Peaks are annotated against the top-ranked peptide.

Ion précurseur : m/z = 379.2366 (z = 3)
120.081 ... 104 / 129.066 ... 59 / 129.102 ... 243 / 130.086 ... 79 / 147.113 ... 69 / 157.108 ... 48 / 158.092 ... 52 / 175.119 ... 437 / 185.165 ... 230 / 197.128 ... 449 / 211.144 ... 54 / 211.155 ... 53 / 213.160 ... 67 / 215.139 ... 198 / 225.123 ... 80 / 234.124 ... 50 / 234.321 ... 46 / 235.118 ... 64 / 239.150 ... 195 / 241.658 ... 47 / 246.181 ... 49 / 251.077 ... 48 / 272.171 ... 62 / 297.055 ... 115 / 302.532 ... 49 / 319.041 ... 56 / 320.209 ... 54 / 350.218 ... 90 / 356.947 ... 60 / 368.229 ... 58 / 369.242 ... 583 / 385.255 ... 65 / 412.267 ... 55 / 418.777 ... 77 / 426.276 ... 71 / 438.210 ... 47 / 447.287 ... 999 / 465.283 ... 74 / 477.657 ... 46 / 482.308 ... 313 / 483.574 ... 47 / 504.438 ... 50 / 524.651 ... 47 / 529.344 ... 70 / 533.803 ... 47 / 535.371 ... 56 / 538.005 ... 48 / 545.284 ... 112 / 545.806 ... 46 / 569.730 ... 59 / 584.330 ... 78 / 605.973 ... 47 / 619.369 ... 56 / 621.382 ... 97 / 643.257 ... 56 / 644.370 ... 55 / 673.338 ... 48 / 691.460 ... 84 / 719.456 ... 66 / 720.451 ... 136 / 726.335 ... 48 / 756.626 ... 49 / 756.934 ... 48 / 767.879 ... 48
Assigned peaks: y(8)(2+) 447.287; y(6)(2+) 369.242; y(1) 175.119; y(4) 482.308; a(2) 215.139; y(6)-NH3 720.451; y(5)-NH3 621.382; b(2)-H2O 225.123; y(7)(2+) 418.777; y(4)-NH3 465.283; y(3) 385.255; y(3)-NH3 368.229; int(GVVR) 412.267; int(PL) 211.144; y(1)-NH3 158.092; y(1)-H2O 157.108; y(4)(2+) 241.658
Putative peptide: ELGVVRPPLR [99%]
Mods: none
Formula: C51H90N16O13
Error: +0.6 ppm
Matched intensity: 48%
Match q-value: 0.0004
Source protein: 3'(2'),5'-bisphosphate nucleotidase (CHLRE_01g030250v5, A8HQG9)
Location: 247-256
Neutral mass: 1134.688 Da

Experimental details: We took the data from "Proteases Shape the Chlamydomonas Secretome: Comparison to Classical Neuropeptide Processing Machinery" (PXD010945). Sample source (organism): Chlamydomonas reinhardtii. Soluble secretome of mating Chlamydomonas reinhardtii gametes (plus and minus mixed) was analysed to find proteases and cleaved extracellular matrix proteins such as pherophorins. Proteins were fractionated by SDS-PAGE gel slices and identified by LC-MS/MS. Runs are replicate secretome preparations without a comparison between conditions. The sample: material: soluble secretome of mating gametes; extract: SDS-PAGE gel slice, tryptic digest. The digestion used trypsin. Run on Orbitrap Fusion.